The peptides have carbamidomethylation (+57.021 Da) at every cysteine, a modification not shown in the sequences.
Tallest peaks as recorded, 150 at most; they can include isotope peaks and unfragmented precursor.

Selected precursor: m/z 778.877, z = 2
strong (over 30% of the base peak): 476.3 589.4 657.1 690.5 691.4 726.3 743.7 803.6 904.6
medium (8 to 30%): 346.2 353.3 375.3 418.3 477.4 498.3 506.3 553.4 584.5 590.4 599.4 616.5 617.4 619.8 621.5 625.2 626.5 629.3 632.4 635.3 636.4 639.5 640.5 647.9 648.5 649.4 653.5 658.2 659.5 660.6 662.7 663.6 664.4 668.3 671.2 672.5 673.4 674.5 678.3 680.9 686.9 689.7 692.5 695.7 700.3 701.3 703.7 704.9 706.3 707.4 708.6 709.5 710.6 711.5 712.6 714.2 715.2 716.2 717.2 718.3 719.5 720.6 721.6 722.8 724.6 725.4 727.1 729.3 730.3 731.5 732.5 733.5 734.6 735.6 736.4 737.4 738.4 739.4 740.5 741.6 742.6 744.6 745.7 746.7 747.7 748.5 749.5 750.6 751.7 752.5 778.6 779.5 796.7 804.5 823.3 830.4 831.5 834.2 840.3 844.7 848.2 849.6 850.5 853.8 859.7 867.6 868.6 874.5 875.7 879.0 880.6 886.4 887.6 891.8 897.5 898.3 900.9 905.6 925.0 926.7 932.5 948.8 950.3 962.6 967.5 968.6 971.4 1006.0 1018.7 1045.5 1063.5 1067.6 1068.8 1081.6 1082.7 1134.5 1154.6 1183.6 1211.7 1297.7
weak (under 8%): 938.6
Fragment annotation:
y3 +NNK	375.3
y4 +T	476.3
y5 +L	589.4
y6 +T	690.5
y7 +I	803.6
y8 +T	904.6
y9 +Y	1067.6
y11 +GS	1211.7
y12++ +T	657.1
b3 +DET	346.2
b10	1081.6
y6-H2O	672.5
y6-NH3	673.4
b6-H2O	635.3
y4 M+1	477.4
y5 M+1	590.4
b6-H2O M+1	636.4
y6 M+1	691.4
y7 M+1	804.5
y8 M+1	905.6
y9 M+1	1068.8
b10 M+1	1082.7
Peptide call: DETGSYTITLTNNK
P(correct): 99%
PTMs: none
Explained intensity: 24%
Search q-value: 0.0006
Source protein: Bent, isoform F (bt, D1YSG0)
Neutral mass: 1555.739 Da
Order taken from the database: D1-E2, G4-S5, N12-K14

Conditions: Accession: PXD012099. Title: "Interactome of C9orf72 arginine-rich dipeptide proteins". In terms of species, the sample is from Drosophila melanogaster. The sample: material: brain (adult neurons); genotype: elavGS-driven polyPR (90-100 repeats) with GSTAP tag; treatment: bait: polyPR; extract: tandem affinity purification (GSTAP). enzyme=trypsin. Spectra were acquired by CID fragmentation; the instrument was LTQ Orbitrap Velos. Fragments were measured at unit resolution, so match them within 0.5 m/z.